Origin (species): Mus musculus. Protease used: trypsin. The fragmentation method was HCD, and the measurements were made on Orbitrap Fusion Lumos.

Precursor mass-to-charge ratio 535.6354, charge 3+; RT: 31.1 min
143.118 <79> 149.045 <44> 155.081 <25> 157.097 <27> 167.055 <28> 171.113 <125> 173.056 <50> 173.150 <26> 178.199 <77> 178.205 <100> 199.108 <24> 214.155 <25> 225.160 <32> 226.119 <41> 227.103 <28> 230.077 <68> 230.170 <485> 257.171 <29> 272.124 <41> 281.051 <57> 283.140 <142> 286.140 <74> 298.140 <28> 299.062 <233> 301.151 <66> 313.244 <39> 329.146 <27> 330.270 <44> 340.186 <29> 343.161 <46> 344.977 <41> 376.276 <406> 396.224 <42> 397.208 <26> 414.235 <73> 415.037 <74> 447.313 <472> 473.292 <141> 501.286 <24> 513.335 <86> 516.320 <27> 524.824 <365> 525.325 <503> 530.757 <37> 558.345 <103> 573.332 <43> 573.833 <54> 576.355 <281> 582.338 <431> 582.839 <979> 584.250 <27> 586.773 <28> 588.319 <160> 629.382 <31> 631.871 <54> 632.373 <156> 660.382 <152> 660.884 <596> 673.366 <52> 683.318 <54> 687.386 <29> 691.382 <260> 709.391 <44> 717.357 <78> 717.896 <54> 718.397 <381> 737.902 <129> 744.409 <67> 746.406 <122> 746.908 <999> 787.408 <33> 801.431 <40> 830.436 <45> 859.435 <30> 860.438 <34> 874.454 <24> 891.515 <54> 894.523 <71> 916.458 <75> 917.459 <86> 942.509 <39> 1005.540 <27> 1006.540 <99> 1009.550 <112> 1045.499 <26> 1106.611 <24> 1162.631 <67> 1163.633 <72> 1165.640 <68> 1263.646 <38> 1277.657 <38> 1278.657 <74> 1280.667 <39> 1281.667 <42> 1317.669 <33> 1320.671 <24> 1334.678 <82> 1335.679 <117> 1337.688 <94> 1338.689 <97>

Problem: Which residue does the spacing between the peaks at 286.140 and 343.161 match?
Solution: The gap comes to 57.021. The residue that fits is glycine (G), residue mass 57.021.

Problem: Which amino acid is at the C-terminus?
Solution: The residue is lysine (K).

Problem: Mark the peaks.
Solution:
376.28	y1 +K[+229.1629]
447.31	y2 +A
576.36	y3 +E
691.38	y4 +D
524.82	y5++ +K[+229.1629]
582.34	y6++ +D
631.87	y7++ +V
660.38	y8++ +G
717.90	y9++ +D
746.41	y10++ +G
171.11	b2 +LG
286.14	b3 +D
343.16	b4 +G
558.35	y3-H2O
673.37	y4-H2O
573.33	y6-H2O++
143.12	a2
230.08	internal-GDG
272.12	internal-DGV
329.15	internal-GDGV
588.32	internal-DK[+229.1629]D
629.38	internal-GVDK[+229.1629]
687.39	internal-VDK[+229.1629]D
717.36	internal-DK[+229.1629]DE
230.17	intact tag
573.83	y6-H2O++ M+1

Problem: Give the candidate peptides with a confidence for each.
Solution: LGDGVDK[+229.1629]DEAK[+229.1629] [99%]

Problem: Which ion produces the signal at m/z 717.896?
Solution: That's y9++ at m/z 717.896, in other words the last 9 residues (DGVDKDEAK), charge 2+.